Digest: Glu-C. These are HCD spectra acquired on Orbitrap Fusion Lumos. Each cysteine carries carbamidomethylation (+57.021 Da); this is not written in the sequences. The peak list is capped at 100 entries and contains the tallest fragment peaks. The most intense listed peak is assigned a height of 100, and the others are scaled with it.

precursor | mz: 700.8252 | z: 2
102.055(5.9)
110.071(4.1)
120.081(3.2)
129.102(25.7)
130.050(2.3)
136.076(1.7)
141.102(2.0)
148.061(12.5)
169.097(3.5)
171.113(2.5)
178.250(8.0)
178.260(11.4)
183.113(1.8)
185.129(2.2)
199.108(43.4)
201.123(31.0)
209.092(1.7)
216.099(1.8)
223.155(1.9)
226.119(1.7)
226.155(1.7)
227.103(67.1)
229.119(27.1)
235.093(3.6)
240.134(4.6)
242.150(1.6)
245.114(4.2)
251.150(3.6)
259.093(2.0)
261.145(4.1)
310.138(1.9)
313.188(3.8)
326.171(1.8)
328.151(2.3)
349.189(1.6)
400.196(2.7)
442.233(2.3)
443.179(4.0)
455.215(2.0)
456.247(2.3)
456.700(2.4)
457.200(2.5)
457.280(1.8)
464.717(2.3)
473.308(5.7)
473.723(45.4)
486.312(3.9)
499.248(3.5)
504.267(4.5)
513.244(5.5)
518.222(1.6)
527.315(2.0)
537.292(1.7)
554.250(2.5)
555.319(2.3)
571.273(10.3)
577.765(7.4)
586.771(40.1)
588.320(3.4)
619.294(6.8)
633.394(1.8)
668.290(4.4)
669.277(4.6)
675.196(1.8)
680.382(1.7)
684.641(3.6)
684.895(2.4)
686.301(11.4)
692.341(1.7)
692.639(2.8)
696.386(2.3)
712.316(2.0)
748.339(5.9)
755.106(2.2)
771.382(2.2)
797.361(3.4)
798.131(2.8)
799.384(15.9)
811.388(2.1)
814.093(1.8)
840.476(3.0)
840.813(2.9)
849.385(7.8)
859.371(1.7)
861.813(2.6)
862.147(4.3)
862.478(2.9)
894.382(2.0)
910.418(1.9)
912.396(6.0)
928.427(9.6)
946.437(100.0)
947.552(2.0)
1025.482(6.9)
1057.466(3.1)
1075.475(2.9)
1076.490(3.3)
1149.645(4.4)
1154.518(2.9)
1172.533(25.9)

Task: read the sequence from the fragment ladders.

The neutral mass calculated from the precursor m/z 700.8252 and charge 2+ is 1399.636 Da.

Reading the y ions from the C-terminus, with water plus a proton (19.018) as the start:
y1 148.061: +129.043 = E
y2 261.145: +113.084 = L/I
y4 504.267: +243.122 = a gap that could be D + K, or R + S
y5 619.294: +115.027 = D
y6 748.339: +129.045 = E
y7 849.385: +101.046 = T
y8 946.437: +97.052 = P
y9 1075.475: +129.038 = E
y10 1172.533: +97.058 = P
What remains between the final y ion and the whole peptide (MH+)? 228.11 = a gap that could be D + L/I, or E + V, or M + P

b ladder, read from the N-terminal end, beginning with a proton (1.007):
b2 229.119: +228.112 = a gap that could be D + L/I, or E + V, or M + P
b3 326.171: +97.052 = P
b4 455.215: +129.044 = E
b ion 1025.482: +570.267 = a stretch that the mass alone does not identify
Subtract the last b ion from the whole peptide (MH+, less water): 357.15 = a stretch that the mass alone does not identify

Joining the ladders at b 1025.482 and y 504.267: 128.10 = K
Joining the ladders at b 1025.482 and y 261.145: 115.02 = D

These singly charged ions give only part of the sequence: [gap 228.112]PEPTEDKDLE. L stands for leucine or isoleucine, which have the same mass.

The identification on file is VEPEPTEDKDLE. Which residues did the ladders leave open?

VE weighs 228.111, for the gap of 228.112.
The peptide's calculated mass is 1399.635 Da.

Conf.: very high, 99%
Fragment matches: 946.437 y8, 227.103 int(EP), 473.723 y8++, 199.108 int(PT), 586.771 y10++, 201.123 a2, 229.119 b2, 1172.533 y10, 148.061 y1, 686.301 int(PTEDKD), 571.273 int(PTEDK), 928.427 y8-H2O, 849.385 y7, 577.765 y10-H2O++, 1025.482 b9, 619.294 y5, 748.339 y6, 102.055 immonium E, 513.244 b9++, 669.277 int(PEPTED), 504.267 y4, 261.145 y2, 443.179 int(PTED), 1057.466 y9-H2O, 1154.518 y10-H2O, 1075.475 y9, 171.113 int(PT-CO), 554.250 int(PEPTE), 328.151 int(EPT), 130.050 y1-H2O, 464.717 y8-H2O++, 455.215 b4, 310.138 int(EPT-H2O), 326.171 b3, 209.092 int(EP-H2O)